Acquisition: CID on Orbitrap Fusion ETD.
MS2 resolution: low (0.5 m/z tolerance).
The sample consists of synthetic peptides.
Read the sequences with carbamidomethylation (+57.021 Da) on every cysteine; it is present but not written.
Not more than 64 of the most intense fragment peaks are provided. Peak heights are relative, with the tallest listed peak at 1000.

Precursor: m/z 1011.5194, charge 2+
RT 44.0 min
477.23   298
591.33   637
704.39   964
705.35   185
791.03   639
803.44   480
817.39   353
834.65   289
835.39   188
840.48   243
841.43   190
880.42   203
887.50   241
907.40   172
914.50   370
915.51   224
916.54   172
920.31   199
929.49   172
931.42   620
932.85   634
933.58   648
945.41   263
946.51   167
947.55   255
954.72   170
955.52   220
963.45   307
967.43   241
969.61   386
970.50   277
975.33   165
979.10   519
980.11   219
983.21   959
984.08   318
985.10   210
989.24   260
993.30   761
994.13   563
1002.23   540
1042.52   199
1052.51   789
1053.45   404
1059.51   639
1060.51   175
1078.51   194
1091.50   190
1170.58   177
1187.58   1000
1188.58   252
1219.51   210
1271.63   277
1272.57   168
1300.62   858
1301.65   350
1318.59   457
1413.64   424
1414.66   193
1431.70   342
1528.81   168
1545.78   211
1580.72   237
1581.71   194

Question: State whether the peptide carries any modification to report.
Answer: Modifications to report: none.

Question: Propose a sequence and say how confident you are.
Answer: FTASSDLLQQQVLNSGWK - confident, 99%

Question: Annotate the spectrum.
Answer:
  477.23 y4
  591.33 y5
  704.39 y6
  705.35 y6 isotope
  803.44 y7
  817.39 b8-H2O
  835.39 b8
  887.50 y16^2
  931.42 y8
  945.41 b9-H2O
  946.51 b9-H2O isotope
  963.45 b9
  1002.23 p-H2O^2
  1042.52 y9-NH3
  1059.51 y9
  1060.51 y9 isotope
  1091.50 b10
  1170.58 y10-NH3
  1187.58 y10
  1188.58 y10 isotope
  1219.51 b11
  1300.62 y11
  1301.65 y11 isotope
  1318.59 b12
  1413.64 y12
  1431.70 b13
  1528.81 y13
  1545.78 b14

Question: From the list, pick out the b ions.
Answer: b8, b9, b10, b11, b12, b13 and b14.

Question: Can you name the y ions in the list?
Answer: y4, y5, y6, y7, y8, y9, y10, y11, y12, y13 and y16.